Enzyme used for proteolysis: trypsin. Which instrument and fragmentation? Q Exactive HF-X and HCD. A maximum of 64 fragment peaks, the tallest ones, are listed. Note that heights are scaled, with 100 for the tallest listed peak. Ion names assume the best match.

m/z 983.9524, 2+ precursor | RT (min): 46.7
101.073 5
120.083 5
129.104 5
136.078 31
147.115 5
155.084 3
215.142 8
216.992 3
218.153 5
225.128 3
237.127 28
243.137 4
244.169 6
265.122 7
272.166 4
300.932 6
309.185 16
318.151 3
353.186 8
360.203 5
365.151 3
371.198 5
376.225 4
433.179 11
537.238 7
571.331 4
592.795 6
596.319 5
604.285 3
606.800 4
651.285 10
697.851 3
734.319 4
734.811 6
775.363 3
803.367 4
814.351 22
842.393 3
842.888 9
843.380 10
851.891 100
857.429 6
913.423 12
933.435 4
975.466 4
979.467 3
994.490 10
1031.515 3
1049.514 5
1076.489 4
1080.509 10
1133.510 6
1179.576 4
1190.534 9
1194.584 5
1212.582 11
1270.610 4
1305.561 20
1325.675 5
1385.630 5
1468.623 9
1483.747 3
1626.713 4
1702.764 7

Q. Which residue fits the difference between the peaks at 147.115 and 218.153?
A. Spacing 71.038 -> alanine (A), residue mass 71.037.

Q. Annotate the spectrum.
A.
y1 147.115
y2 218.153
y4 376.225
y6 596.319
y8 857.429
y9 994.490
y11 1270.610
y12 1385.630
y14++ 803.367
y15 1702.764
y15++ 851.891
b2 265.122
y1-H2O 129.104
y15-H2O++ 842.888
y15-NH3++ 843.380
a2 237.127
internal-PG 155.084
internal-YPG 318.151
internal-PGYD 433.179
imm F 120.083
imm Y 136.078

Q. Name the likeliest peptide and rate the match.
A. TYPGYDFEHNFGYGTAK, probability 0.99

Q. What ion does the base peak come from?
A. The peak at m/z 851.891 comes from y15++, that is, the last 15 residues (PGYDFEHNFGYGTAK), charge 2+.

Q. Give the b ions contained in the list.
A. b2.